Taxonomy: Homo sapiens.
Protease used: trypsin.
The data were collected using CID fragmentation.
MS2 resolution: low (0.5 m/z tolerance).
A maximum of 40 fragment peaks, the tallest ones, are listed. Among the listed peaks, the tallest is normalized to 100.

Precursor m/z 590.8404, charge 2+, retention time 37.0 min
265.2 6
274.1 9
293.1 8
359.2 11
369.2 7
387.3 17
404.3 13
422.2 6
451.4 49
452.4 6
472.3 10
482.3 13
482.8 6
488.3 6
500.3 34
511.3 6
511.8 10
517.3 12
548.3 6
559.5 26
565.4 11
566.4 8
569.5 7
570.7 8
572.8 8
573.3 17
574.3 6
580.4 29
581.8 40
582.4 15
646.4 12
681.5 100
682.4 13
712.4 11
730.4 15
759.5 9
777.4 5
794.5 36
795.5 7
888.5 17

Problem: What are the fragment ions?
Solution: {"274.1": "b3", "359.2": "a4", "369.2": "b4-H2O", "387.3": "b4", "451.4": "y1", "452.4": "y1 13C", "472.3": "a5", "482.3": "b5-H2O", "482.8": "y6++", "500.3": "b5", "573.3": "a6", "580.4": "y2", "581.8": "p-H2O++", "681.5": "y3", "682.4": "y3 13C", "712.4": "b7-H2O", "730.4": "b7", "777.4": "y4-NH3", "794.5": "y4", "795.5": "y4 13C"}

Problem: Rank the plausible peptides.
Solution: {"SEGLITEK[+304.2071]": "99%"}